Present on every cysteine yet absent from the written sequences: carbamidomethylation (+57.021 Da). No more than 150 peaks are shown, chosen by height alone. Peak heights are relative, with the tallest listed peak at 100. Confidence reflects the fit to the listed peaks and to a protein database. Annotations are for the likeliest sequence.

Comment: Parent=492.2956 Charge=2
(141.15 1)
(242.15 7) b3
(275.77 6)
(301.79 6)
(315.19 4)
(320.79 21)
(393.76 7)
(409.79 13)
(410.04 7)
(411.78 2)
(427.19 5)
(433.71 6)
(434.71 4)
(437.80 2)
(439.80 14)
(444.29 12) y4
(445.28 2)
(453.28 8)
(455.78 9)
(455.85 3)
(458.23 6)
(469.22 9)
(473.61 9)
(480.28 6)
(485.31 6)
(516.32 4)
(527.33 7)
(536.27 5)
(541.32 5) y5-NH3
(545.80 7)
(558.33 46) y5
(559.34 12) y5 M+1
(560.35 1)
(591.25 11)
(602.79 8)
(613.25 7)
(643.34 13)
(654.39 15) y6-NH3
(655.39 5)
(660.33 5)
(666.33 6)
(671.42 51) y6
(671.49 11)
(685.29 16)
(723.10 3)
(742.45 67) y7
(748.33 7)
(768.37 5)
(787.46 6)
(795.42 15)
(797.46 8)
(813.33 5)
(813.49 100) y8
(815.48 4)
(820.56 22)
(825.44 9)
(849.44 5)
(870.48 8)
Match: AVAAINGVIR
Probability: 0.99
Modified residues: none | Molecular formula: C43H78N14O12 | Error: -16.0 ppm | Bond coverage: 5 of 9 | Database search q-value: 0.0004

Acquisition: enzyme=trypsin. What were the spectra measured on? timsTOF Pro.